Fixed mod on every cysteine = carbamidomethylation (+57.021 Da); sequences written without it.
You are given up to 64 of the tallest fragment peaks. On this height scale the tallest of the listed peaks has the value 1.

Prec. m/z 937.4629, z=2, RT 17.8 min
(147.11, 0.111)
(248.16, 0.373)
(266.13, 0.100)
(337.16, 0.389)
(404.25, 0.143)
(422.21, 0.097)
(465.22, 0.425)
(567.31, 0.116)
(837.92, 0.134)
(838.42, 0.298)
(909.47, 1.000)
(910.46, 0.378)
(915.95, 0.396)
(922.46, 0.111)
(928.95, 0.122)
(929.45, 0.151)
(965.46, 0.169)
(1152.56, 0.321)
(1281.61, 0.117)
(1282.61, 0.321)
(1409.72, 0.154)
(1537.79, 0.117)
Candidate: [+43.0058]-GVHQKEGWPSSAYGVTK - 85%
PTMs: carbamylation on the N-terminus; Chemical formula: C83H124N24O26; Monoisotopic mass: 1872.9119 Da; Share of listed intensity explained: 71%; Backbone bonds with an ion: 10 of 16; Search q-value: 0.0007; Source protein: Carbonyl reductase [NADPH] 1 (CBR1, P16152); Protein positions: 182-198; Taxon: Homo sapiens; Observed mass: 1872.911 Da
Marked peaks: 147.11 is y1 | 248.16 is y2 | 404.25 is y4 | 567.31 is y5 | 909.47 is y9 | 1152.56 is y11 | 1281.61 is y12 | 1409.72 is y13 | 1537.79 is y14 | 837.92 is y15^2 | 337.16 is b3 | 465.22 is b4 | 965.46 is b8 | 928.95 is precursor-NH3^2 | 266.13 is int(HQ) | 929.45 is precursor-NH3^2 13C

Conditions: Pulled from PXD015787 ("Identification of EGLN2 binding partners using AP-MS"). The sample is from Homo sapiens. Cleavage enzyme: trypsin. For these measurements the instrument was Q Exactive and fragmentation was done by HCD.